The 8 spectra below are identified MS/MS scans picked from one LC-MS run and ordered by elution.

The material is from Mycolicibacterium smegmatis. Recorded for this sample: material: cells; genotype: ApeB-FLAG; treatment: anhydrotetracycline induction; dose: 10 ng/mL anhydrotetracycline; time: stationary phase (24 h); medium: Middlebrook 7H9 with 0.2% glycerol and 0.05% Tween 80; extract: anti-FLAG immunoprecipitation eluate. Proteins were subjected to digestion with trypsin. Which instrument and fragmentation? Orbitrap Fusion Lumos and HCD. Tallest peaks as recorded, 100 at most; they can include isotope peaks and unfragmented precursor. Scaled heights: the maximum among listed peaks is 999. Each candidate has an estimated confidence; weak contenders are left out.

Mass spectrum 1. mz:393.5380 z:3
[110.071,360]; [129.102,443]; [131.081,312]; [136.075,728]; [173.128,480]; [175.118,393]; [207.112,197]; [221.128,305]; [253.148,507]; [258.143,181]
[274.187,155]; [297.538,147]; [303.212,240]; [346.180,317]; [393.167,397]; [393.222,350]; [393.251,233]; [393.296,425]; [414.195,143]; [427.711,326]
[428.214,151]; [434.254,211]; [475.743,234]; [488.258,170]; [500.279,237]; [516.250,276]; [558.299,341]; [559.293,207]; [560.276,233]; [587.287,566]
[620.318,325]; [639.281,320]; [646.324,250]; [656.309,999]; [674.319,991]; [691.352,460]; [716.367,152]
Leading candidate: NPLYADAMKR, probability 0.99
Precursor mass error: +0.7 ppm
Intensity explained: 48%
Assignments: 175.118 -> y1; 303.212 -> y2; 434.254 -> y3; 253.148 -> y4++; 620.318 -> y5; 691.352 -> y6; 346.180 -> y6++; 427.711 -> y7++; 559.293 -> b5; 674.319 -> b6; 475.743 -> y8-NH3++; 656.309 -> b6-H2O; 136.075 -> immonium Y; 428.214 -> y7++ 13C

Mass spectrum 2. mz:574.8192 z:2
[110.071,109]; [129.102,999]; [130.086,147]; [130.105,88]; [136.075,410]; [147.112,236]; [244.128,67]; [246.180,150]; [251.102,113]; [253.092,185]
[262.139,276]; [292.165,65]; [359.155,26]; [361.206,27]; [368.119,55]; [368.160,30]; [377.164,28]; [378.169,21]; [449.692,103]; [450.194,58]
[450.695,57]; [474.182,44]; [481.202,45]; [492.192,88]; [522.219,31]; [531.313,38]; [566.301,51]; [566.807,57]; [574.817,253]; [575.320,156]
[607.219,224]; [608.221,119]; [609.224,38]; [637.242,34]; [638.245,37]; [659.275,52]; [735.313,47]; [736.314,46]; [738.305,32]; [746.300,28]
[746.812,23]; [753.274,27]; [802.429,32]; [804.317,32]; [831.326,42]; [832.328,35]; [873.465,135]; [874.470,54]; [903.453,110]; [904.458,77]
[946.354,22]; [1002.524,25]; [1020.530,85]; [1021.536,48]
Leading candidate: KFAEAAGIDVK, probability 0.99
Precursor mass error: +0.1 ppm
Intensity explained: 51%
Assignments: 147.112 -> y1; 246.180 -> y2; 361.206 -> y3; 531.313 -> y5; 802.429 -> y8; 873.465 -> y9; 1020.530 -> y10; 903.453 -> b9; 1002.524 -> b10; 129.102 -> y1-H2O; 130.086 -> y1-NH3; 566.301 -> prec-NH3++; 574.817 -> prec++; 130.105 -> y1-H2O 13C; 566.807 -> prec-NH3++ 13C; 575.320 -> prec++ 13C; 874.470 -> y9 13C; 904.458 -> b9 13C; 1021.536 -> y10 13C

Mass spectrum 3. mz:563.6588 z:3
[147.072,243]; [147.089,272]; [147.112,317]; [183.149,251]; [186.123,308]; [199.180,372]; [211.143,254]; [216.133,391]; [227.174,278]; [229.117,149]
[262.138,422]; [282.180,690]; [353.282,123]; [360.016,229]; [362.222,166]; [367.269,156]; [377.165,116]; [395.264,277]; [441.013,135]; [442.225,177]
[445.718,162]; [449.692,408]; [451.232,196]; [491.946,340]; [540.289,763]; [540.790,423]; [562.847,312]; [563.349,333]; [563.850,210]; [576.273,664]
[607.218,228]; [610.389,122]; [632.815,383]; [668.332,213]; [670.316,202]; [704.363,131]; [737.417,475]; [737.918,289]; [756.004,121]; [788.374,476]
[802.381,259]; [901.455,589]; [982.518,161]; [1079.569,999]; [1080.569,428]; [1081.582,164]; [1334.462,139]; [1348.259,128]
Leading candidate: SKPLALPGSDTYKALK, probability 0.90
Precursor mass error: +2.2 ppm
Intensity explained: 41%
Assignments: 147.112 -> y1; 362.222 -> y6++; 982.518 -> y9; 1079.569 -> y10; 540.289 -> y10++; 737.417 -> y14++; 491.946 -> y14+++; 216.133 -> b2; 610.389 -> b6; 282.180 -> int(PLA); 395.264 -> int(PLAL); 540.790 -> y10++ 13C; 737.918 -> y14++ 13C; 1080.569 -> y10 13C; 1081.582 -> y10 13C2

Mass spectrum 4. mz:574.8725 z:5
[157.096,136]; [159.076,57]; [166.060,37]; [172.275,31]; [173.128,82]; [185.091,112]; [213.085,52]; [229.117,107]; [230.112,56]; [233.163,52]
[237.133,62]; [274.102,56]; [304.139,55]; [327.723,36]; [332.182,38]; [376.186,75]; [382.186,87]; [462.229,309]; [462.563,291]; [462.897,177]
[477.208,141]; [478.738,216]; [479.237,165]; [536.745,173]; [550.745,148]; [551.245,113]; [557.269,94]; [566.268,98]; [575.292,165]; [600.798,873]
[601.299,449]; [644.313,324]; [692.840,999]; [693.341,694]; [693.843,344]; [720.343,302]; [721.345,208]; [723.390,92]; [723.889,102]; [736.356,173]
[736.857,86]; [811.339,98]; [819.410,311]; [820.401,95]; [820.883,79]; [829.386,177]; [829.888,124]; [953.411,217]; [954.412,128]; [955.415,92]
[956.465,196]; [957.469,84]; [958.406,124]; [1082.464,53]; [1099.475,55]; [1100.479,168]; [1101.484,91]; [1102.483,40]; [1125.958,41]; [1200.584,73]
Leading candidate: AASPHSLC(cam)EFIDASPSPFHVC(cam)ATAAAR, probability 0.90
Precursor mass error: -0.5 ppm
Intensity explained: 85%
Assignments: 720.343 -> y7; 819.410 -> y8; 956.465 -> y9; 478.738 -> y9++; 1200.584 -> y11; 600.798 -> y11++; 644.313 -> y12++; 692.840 -> y13++; 462.229 -> y13+++; 736.356 -> y14++; 829.386 -> y16++; 230.112 -> b3; 953.411 -> b9; 477.208 -> b9++; 1100.479 -> b10; 550.745 -> b10++; 1082.464 -> b10-H2O; 157.096 -> int(SP-CO); 159.076 -> int(AS); 185.091 -> int(SP); 229.117 -> int(ID); 237.133 -> int(HV); 274.102 -> int(DAS); 376.186 -> int(FID); 382.186 -> int(PFH); 566.268 -> int(PSPFH); 462.563 -> y13+++ 13C; 462.897 -> y13+++ 13C2; 479.237 -> y9++ 13C; 551.245 -> b10++ 13C; 601.299 -> y11++ 13C; 693.341 -> y13++ 13C; 693.843 -> y13++ 13C2; 721.345 -> y7 13C; 736.857 -> y14++ 13C; 829.888 -> y16++ 13C; 954.412 -> b9 13C; 955.415 -> b9 13C2; 957.469 -> y9 13C; 1101.484 -> b10 13C; 1102.483 -> b10 13C2

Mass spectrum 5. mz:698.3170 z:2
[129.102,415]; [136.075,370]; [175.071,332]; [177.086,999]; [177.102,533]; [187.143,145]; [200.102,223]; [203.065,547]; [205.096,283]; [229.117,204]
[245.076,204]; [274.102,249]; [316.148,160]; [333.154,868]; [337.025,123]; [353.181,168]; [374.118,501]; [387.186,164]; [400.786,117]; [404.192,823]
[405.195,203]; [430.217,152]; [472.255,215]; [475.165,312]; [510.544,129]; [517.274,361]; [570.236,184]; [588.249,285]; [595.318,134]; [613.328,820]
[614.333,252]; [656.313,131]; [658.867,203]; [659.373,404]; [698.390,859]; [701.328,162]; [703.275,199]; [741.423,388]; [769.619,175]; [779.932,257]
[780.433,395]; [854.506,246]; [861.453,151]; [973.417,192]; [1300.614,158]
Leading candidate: GFQALTDEELDSA, probability 0.90
Precursor mass error: -0.5 ppm
Intensity explained: 39%
Assignments: 177.086 -> y2; 205.096 -> b2; 333.154 -> b3; 404.192 -> b4; 517.274 -> b5; 274.102 -> y3-H2O; 387.186 -> y4-H2O; 973.417 -> b9-H2O; 177.102 -> a2; 316.148 -> int(LDS); 374.118 -> int(DEE); 475.165 -> int(TDEE); 405.195 -> b4 13C

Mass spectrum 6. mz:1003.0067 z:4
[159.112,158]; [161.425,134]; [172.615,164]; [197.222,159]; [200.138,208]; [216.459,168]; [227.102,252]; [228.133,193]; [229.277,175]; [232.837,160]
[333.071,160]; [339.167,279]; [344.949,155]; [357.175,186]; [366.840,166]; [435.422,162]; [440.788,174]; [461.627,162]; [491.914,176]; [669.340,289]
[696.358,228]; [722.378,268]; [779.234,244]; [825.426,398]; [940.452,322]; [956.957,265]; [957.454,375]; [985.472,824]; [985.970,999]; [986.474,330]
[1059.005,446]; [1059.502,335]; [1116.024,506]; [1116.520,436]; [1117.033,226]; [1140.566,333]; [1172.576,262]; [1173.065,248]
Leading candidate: QVELPEPAKETASVSVLNFGPEVSC(cam)TVTVDGVQTQHR, probability 0.90
Precursor mass error: +2.0 ppm
Intensity explained: 70%
Assignments: 669.340 -> y5; 825.426 -> y7; 940.452 -> y8; 1140.566 -> y10; 956.957 -> y17++; 985.472 -> y18++; 1059.005 -> y19++; 1116.024 -> y20++; 1172.576 -> y21++; 228.133 -> b2; 357.175 -> b3; 696.358 -> b6; 339.167 -> b3-H2O; 200.138 -> a2; 227.102 -> int(PE); 957.454 -> y17++ 13C; 985.970 -> y18++ 13C; 986.474 -> y18++ 13C2; 1059.502 -> y19++ 13C; 1116.520 -> y20++ 13C

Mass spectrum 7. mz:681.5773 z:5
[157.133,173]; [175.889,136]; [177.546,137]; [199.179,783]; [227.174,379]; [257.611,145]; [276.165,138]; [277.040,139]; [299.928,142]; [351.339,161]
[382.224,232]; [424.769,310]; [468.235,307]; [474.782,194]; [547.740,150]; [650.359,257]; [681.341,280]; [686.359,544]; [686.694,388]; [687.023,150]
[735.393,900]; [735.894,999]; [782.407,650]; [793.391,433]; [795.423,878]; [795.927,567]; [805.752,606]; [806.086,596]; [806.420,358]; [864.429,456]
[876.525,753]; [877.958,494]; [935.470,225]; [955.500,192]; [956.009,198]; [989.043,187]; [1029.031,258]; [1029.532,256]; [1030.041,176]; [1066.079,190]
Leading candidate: LLAPRDPILASTVFGVHFPGPLGLAAGFDKNGR, probability 0.90
Precursor mass error: -1.9 ppm
Intensity explained: 63%
Assignments: 793.391 -> y7; 864.429 -> y8; 935.470 -> y9; 468.235 -> y9++; 735.393 -> y15++; 955.500 -> y19++; 1029.031 -> y20++; 686.359 -> y20+++; 805.752 -> y24+++; 227.174 -> b2; 382.224 -> b7++; 876.525 -> b8; 199.179 -> a2; 686.694 -> y20+++ 13C; 687.023 -> y20+++ 13C2; 735.894 -> y15++ 13C; 806.086 -> y24+++ 13C; 806.420 -> y24+++ 13C2; 956.009 -> y19++ 13C; 1029.532 -> y20++ 13C; 1030.041 -> y20++ 13C2

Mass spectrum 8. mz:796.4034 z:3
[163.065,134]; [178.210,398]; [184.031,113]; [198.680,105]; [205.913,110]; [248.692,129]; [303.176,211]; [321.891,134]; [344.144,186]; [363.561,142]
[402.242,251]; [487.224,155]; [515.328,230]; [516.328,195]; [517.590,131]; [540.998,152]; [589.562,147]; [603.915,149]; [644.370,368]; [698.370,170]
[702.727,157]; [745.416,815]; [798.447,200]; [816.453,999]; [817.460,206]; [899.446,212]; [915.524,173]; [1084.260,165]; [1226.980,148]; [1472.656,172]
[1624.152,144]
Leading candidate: LGADEIVNSTEIDDVATEIVQR, probability 0.90
Precursor mass error: +0.8 ppm
Intensity explained: 60%
Assignments: 303.176 -> y2; 402.242 -> y3; 515.328 -> y4; 644.370 -> y5; 745.416 -> y6; 816.453 -> y7; 915.524 -> y8; 698.370 -> b7; 899.446 -> b9; 1472.656 -> b14; 798.447 -> y7-H2O; 344.144 -> int(IDD); 817.460 -> y7 13C